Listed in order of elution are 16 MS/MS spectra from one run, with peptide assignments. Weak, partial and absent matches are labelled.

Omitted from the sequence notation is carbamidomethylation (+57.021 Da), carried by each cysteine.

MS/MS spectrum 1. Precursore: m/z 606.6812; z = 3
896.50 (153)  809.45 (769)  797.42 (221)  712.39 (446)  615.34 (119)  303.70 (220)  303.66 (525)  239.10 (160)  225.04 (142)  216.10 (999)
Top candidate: KAHPYSIVIPPPNVTGK [0.90]
Backbone bonds with an ion: 5 of 16
Explained peaks: y6 615.34 | y7 712.39 | y8 809.45 | b7 797.42 | b8 896.50

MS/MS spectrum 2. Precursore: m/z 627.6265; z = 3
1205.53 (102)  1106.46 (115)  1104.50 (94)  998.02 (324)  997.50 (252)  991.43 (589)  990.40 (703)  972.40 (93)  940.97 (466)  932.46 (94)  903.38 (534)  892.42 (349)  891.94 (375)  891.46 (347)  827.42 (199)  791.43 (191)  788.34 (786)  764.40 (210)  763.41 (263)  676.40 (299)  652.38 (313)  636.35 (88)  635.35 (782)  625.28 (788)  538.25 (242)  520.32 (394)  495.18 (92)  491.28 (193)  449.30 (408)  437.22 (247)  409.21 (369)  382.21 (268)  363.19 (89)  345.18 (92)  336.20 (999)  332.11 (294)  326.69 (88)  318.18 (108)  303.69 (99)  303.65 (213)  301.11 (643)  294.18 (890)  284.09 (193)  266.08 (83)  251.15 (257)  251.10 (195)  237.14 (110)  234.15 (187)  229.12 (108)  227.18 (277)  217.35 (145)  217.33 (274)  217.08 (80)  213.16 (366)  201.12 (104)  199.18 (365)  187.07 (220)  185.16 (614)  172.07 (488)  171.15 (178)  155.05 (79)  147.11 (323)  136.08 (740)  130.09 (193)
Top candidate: VVHLADQQSDYSEDFK [0.99]
Backbone bonds with an ion: 12 of 15
Explained peaks: y1 147.11 | y2 294.18 | y3 409.21 | y4 538.25 | y5 625.28 | y6 788.34 | y7 903.38 | y8 990.40 | b3 336.20 | b5 520.32 | b6 635.35 | b6(2+) 318.18 | b7 763.41 | b7(2+) 382.21 | y1-NH3 130.09 | y8-H2O 972.40 | a2 171.15 | internal AD 187.07 | internal SE 217.08 | internal VH 237.14 | internal YS 251.10 | internal HL 251.15 | internal SED 332.11 | internal HLAD 437.22 | internal DYSE 495.18 | imm. Y 136.08

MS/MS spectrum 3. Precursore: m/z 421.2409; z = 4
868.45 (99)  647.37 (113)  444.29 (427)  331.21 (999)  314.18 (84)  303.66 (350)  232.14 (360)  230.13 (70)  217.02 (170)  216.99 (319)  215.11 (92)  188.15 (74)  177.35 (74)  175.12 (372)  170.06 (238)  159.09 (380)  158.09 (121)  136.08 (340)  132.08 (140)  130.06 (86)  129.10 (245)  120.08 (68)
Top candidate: WAIKDKGYYLIVGR [0.90]
Backbone bonds with an ion: 4 of 13
Explained peaks: y1 175.12 | y2 232.14 | y3 331.21 | y4 444.29 | y1-NH3 158.09 | y2-NH3 215.11 | y3-NH3 314.18 | y11-H2O(2+) 647.37 | a2 230.13 | imm. Y 136.08 | imm. W 159.09

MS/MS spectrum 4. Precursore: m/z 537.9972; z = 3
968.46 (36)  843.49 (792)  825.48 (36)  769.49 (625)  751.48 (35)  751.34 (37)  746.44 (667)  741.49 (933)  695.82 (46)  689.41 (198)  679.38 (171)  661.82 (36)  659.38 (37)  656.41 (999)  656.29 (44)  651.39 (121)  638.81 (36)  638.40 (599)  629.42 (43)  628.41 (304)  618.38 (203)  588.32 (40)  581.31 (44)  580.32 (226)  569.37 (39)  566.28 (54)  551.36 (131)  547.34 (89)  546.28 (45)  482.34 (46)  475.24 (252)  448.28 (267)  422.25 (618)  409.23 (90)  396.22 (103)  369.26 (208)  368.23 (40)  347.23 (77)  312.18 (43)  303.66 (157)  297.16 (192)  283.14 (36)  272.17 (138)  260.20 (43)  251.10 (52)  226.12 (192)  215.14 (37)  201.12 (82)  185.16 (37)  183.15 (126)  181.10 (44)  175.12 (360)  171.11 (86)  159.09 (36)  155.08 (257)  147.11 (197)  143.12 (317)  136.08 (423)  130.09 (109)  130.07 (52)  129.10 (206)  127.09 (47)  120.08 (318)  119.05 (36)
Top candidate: RVLLSSLPGAAVTSIK [0.99]
Backbone bonds with an ion: 13 of 15
Explained peaks: y1 147.11 | y2 260.20 | y3 347.23 | y4 448.28 | y5 547.34 | y6 618.38 | y7 689.41 | y8 746.44 | y9 843.49 | y9(2+) 422.25 | b3 369.26 | b4 482.34 | b5 569.37 | b6 656.41 | b7 769.49 | y1-H2O 129.10 | y1-NH3 130.09 | y9-H2O 825.48 | b2-NH3(2+) 120.08 | b5-H2O 551.36 | b6-H2O 638.40 | b7-H2O 751.48 | a6 628.41 | a7 741.49 | internal PG-CO 127.09 | internal AV-CO 143.12 | internal PG 155.08 | internal AV 171.11 | internal LS 201.12 | internal PGA 226.12 | internal PGAA 297.16 | internal PGAAV 396.22

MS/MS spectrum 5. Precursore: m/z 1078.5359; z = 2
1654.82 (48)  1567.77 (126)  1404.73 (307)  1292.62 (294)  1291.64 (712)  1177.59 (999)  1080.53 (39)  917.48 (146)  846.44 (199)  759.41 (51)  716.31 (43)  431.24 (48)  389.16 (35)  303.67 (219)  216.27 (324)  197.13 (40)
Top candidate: LTEGTSYINPYASSQIANAR [0.99]
Backbone bonds with an ion: 8 of 19
Explained peaks: y7 759.41 | y8 846.44 | y9 917.48 | y11 1177.59 | y12 1291.64 | y13 1404.73 | y14 1567.77 | y15 1654.82 | b2-H2O 197.13 | b12-H2O 1292.62

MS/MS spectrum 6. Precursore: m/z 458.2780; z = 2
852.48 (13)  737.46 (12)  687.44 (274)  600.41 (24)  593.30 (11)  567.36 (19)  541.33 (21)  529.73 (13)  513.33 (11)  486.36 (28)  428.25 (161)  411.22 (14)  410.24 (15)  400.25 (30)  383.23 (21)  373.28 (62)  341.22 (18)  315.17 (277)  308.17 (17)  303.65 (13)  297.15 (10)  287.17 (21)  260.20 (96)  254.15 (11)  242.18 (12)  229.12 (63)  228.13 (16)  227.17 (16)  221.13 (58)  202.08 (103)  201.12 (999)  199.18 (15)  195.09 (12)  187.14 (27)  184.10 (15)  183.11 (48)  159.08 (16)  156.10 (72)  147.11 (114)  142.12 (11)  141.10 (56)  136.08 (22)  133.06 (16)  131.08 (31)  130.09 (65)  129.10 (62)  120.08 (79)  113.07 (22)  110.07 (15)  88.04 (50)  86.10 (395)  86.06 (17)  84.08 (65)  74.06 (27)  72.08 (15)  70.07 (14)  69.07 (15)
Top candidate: DISNLLIK [0.99]
Backbone bonds with an ion: 6 of 7
Explained peaks: y1 147.11 | y2 260.20 | y3 373.28 | y4 486.36 | y5 600.41 | y6 687.44 | b2 229.12 | y1-H2O 129.10 | y1-NH3 130.09 | y2-H2O 242.18 | a1 88.04 | a2 201.12 | internal LL-CO 199.18 | internal SN 202.08 | internal LL 227.17 | internal NL 228.13 | internal ISN-H2O 297.15 | internal ISN 315.17 | internal NLL 341.22 | internal ISNL 428.25 | imm. K-NH3 84.08 | imm. L/I 86.10

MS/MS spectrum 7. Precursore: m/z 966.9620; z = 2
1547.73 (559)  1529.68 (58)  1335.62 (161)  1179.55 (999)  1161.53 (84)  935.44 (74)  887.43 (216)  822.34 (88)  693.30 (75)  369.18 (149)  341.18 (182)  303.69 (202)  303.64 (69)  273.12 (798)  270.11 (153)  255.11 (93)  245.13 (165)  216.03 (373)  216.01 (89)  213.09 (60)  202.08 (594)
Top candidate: NSALPDGVPFLEDQTDSK [0.90]
Backbone bonds with an ion: 8 of 17
Explained peaks: y6 693.30 | y7 822.34 | y8 935.44 | y10 1179.55 | y12 1335.62 | y14 1547.73 | b2 202.08 | b3 273.12 | y10-H2O 1161.53 | y14-H2O 1529.68 | b3-H2O 255.11 | b4-NH3 369.18 | a3 245.13 | internal PD 213.09 | internal PDG 270.11

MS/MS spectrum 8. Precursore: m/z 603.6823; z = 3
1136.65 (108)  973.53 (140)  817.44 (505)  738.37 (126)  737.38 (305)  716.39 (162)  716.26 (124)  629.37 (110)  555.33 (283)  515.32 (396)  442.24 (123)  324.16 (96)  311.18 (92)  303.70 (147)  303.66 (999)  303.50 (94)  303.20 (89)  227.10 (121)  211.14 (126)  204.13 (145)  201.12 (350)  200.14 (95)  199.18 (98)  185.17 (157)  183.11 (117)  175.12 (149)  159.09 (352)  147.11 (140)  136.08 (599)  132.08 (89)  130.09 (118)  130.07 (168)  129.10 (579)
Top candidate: WAAILPLAGVTSNPSIAK [0.90]
Backbone bonds with an ion: 8 of 17
Explained peaks: y1 147.11 | y5 515.32 | y6 629.37 | y7 716.39 | y8 817.44 | y10 973.53 | b4 442.24 | b5 555.33 | y1-H2O 129.10 | y1-NH3 130.09 | y2-H2O 200.14 | y2-NH3 201.12 | imm. W 159.09

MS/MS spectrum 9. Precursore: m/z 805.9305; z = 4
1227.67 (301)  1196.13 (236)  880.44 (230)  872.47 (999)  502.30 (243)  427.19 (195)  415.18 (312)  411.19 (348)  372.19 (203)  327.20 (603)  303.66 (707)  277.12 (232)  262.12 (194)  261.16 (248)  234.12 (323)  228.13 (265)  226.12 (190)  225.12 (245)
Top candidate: VINFEQVDFAYPDKTILTHFNLLIQNK [0.60]
Explained peaks: y2 261.16 | y4 502.30 | y10 1227.67 | y20(2+) 1196.13 | b3 327.20 | y3-NH3 372.19

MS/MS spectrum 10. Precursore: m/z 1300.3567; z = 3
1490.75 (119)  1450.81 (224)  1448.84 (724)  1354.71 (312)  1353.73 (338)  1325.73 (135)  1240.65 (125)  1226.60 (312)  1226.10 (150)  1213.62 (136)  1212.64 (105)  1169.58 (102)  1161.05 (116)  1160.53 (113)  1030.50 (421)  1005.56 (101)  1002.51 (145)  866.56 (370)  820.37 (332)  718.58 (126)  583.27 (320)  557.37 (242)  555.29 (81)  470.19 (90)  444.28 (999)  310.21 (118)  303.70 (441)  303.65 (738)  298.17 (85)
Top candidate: QRYWGEPIPIIHWEDGTSTALPENELPLVLPVTK [0.90]
Backbone bonds with an ion: 8 of 33
Explained peaks: y4 444.28 | y5 557.37 | y8 866.56 | y13 1448.84 | b6 820.37 | b8 1030.50 | b10 1240.65 | b11 1353.73 | b21(2+) 1226.10 | b9-H2O(2+) 555.29 | b20-NH3(2+) 1161.05 | a8 1002.51 | a11 1325.73 | internal PVT 298.17 | internal PLV 310.21 | internal PENE 470.19 | internal PENEL 583.27 | b21(2+)+i 1226.60

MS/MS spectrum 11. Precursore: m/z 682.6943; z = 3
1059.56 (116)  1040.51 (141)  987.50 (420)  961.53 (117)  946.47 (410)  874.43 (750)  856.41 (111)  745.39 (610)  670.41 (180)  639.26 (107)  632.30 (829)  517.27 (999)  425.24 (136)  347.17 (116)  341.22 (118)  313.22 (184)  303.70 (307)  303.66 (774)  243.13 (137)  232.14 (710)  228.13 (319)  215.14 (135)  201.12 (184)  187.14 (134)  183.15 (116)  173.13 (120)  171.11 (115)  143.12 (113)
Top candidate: LGGIVAGCAFLIELDGLDGR [0.99]
Backbone bonds with an ion: 11 of 19
Explained peaks: y2 232.14 | y3 347.17 | y5 517.27 | y6 632.30 | y7 745.39 | y8 874.43 | y9 987.50 | b2 171.11 | b3 228.13 | b4 341.22 | b10 946.47 | b11 1059.56 | y8-H2O 856.41 | a2 143.12 | a4 313.22 | internal IE-CO 215.14 | internal IE 243.13

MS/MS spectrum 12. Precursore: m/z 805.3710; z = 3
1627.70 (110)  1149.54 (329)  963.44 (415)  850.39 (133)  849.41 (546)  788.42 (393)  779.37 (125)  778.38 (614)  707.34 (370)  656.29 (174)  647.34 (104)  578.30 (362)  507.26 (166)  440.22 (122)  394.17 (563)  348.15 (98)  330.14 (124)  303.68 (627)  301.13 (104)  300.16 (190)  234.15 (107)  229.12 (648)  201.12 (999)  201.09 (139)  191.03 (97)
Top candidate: DIASAESLPSYMWNAAEAICSK [0.99]
Backbone bonds with an ion: 12 of 21
Explained peaks: y2 234.15 | y3 394.17 | y4 507.26 | y5 578.30 | y6 707.34 | y7 778.38 | y8 849.41 | y9 963.44 | y10 1149.54 | y14 1627.70 | b2 229.12 | b3 300.16 | b5-H2O 440.22 | b7-H2O 656.29 | a2 201.12 | internal AE 201.09 | internal WN 301.13 | internal PSY 348.15

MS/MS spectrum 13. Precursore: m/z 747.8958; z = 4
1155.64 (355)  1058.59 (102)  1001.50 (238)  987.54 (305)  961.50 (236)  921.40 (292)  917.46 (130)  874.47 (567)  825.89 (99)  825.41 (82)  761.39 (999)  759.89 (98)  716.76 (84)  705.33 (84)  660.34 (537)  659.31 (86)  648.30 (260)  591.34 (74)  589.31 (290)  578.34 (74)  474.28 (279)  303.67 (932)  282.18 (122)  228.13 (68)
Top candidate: IMREEFDKIGAVEMLAPALLTADLWR [0.90]
Backbone bonds with an ion: 12 of 25
Explained peaks: y3 474.28 | y4 589.31 | y5 660.34 | y6 761.39 | y7 874.47 | y8 987.54 | y9 1058.59 | y10 1155.64 | y10(2+) 578.34 | b5 659.31 | b7 921.40 | b13(2+) 759.89 | b14(2+) 825.41 | b16(2+) 917.46 | b18(2+) 1001.50 | internal GAV 228.13 | internal LAP 282.18

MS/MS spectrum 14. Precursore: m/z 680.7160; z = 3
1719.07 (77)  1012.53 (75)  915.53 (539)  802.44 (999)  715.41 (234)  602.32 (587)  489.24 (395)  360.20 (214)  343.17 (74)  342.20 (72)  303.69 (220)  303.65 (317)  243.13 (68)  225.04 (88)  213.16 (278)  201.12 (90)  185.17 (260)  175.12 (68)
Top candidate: VLEINSLENILSLLEQGR [0.99]
Backbone bonds with an ion: 10 of 17
Explained peaks: y1 175.12 | y3 360.20 | y4 489.24 | y5 602.32 | y6 715.41 | y7 802.44 | y8 915.53 | b2 213.16 | b3 342.20 | b9 1012.53 | y3-NH3 343.17 | a2 185.17 | internal SL 201.12 | internal LE 243.13

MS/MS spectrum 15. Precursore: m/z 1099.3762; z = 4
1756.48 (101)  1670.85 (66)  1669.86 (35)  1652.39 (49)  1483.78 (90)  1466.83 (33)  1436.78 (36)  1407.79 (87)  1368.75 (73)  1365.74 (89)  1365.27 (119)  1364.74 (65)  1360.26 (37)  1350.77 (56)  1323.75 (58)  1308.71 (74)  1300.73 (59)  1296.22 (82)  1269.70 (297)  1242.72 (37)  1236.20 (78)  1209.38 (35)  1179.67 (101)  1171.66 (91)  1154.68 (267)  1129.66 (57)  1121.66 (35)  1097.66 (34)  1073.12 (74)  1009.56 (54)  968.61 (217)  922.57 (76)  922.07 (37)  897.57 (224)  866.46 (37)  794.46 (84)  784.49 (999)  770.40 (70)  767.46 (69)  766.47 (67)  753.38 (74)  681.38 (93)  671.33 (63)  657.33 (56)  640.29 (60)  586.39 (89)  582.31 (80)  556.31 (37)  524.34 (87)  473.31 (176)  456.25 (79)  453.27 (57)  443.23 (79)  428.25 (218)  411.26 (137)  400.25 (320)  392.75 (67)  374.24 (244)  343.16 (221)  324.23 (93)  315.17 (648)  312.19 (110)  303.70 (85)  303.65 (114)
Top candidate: ISNIQDVLPLLEEVLKTNRPLLIIADDVDGEALPTLVLNK [0.90]
Backbone bonds with an ion: 18 of 39
Explained peaks: y3 374.24 | y4 473.31 | y5 586.39 | y7 784.49 | y7(2+) 392.75 | y8 897.57 | y9 968.61 | y10 1097.66 | y11 1154.68 | y12 1269.70 | y13 1368.75 | y14 1483.78 | y16 1669.86 | y32(2+) 1756.48 | b3 315.17 | b4 428.25 | b5 556.31 | b6 671.33 | b7 770.40 | y7-H2O 766.47 | y7-NH3 767.46 | y13-H2O 1350.77 | y22-NH3(2+) 1179.67 | y23-H2O(2+) 1236.20 | y26-NH3(2+) 1407.79 | b7-NH3 753.38 | b8-NH3 866.46 | a4 400.25 | internal LPT 312.19 | internal LPL 324.23 | internal QDV 343.16 | internal SNIQ 443.23 | internal PLLE 453.27 | internal IQDV 456.25 | internal PTLVL 524.34 | internal PLLEE 582.31 | internal PLLEEV 681.38 | y16+i 1670.85

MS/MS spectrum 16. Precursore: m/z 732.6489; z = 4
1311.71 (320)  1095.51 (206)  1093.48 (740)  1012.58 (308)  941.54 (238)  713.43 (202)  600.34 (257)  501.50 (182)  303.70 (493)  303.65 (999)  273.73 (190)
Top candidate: DKIQSEYNDLLALIADLADILAKPER [0.60]
Explained peaks: y5 600.34 | y6 713.43 | y8 941.54 | y9 1012.58 | y12 1311.71 | b9 1093.48

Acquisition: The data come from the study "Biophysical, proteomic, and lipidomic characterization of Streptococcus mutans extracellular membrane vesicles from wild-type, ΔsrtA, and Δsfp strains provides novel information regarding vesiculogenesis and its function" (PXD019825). organism=Streptococcus mutans serotype C. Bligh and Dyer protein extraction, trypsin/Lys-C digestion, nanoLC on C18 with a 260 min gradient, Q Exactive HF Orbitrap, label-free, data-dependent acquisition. Sample details: material: cytoplasmic membrane; medium: Terleckyj defined medium; genotype: wild type. The digest was prepared with trypsin. The spectra were recorded on Q Exactive HF.